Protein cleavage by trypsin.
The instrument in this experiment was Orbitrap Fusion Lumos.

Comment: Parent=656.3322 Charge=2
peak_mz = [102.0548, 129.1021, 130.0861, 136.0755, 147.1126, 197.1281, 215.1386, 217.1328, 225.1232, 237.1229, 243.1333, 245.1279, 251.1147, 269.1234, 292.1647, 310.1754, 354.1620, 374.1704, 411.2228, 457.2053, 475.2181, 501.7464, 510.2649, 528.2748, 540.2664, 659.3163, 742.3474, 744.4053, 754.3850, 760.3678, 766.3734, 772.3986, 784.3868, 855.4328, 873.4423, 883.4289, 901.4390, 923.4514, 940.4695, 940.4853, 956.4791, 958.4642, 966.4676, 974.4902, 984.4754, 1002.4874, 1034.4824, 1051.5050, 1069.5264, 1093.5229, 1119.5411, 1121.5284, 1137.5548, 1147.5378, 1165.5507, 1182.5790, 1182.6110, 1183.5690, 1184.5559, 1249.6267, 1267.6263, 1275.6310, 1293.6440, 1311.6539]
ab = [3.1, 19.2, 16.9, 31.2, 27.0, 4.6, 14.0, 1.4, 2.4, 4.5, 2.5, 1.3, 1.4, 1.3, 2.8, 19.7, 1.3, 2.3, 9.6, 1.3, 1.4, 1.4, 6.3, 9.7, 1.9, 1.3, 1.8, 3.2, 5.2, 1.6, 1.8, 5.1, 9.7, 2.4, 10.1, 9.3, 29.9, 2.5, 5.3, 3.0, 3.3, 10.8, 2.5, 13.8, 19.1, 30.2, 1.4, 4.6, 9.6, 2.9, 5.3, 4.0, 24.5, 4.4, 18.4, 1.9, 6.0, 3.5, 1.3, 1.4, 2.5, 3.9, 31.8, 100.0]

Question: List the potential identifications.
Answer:
1. EIERPFETYK | 99%

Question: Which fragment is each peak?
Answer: 147.1126: y1; 310.1754: y2; 411.2228: y3; 540.2664: y4; 784.3868: y6; 940.4853: y7; 1069.5264: y8; 1182.6110: y9; 243.1333: b2; 528.2748: b4; 772.3986: b6; 901.4390: b7; 1002.4874: b8; 501.7464: b8(2+); 1165.5507: b9; 129.1021: y1-18; 130.0861: y1-17; 292.1647: y2-18; 766.3734: y6-18; 923.4514: y7-17; 225.1232: b2-18; 354.1620: b3-18; 510.2649: b4-18; 754.3850: b6-18; 883.4289: b7-18; 984.4754: b8-18; 1147.5378: b9-18; 102.0548: a1; 215.1386: a2; 744.4053: a6; 873.4423: a7; 974.4902: a8; 1137.5548: a9; 1311.6539: prec; 217.1328: int PF-28; 245.1279: int PF; 374.1704: int PFE; 475.2181: int PFET; 136.0755: Imm-Y

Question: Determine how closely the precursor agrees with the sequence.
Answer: Calculated m/z 656.3326 implies an error of -0.6 ppm.

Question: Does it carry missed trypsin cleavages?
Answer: The peptide contains none.